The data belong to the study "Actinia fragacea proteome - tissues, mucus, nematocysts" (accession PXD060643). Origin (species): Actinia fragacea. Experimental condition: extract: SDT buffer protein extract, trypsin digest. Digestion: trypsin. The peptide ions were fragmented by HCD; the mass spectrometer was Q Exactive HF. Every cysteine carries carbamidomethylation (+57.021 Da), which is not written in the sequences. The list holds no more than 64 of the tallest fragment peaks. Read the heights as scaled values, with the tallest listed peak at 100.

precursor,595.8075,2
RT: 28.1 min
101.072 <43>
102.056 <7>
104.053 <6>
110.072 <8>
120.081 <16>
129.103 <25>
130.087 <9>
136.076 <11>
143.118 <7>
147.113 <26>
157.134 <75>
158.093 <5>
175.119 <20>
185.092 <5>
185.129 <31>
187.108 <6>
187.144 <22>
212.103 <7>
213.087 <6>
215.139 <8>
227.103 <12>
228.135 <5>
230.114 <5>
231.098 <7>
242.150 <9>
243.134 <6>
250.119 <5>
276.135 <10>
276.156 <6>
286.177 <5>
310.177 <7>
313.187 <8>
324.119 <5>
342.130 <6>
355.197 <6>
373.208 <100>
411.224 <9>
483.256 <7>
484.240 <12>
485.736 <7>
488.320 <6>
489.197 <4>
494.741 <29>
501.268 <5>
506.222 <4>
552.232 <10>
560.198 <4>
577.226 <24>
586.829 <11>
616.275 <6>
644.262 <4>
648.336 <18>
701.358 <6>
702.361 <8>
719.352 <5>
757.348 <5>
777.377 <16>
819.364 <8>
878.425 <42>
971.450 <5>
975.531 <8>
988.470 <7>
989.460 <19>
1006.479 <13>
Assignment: ALQTEFQPEK
ID confidence: 0.99
Modifications: none | Chemical formula: C53H83N13O18 | Backbone bonds with an ion: 8 of 9 | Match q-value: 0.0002 | Measured neutral mass: 1189.600 Da | Order taken from the database: A1-L2
Fragment assignments: [(147.113, "y1"), (276.156, "y2"), (373.208, "y3"), (501.268, "y4"), (648.336, "y5"), (777.377, "y6"), (878.425, "y7"), (1006.479, "y8"), (185.129, "b2"), (313.187, "b3"), (129.103, "y1-H2O"), (130.087, "y1-NH3"), (355.197, "y3-H2O"), (483.256, "y4-H2O"), (484.240, "y4-NH3"), (988.470, "y8-H2O"), (989.460, "y8-NH3"), (494.741, "y8-H2O²⁺"), (157.134, "a2"), (212.103, "QT-H2O internal"), (213.087, "TE-H2O internal"), (227.103, "PE internal"), (230.114, "QT internal"), (231.098, "TE internal"), (242.150, "LQ internal"), (276.135, "FQ internal"), (506.222, "QTEF internal"), (101.072, "Q immonium"), (102.056, "E immonium"), (120.081, "F immonium")]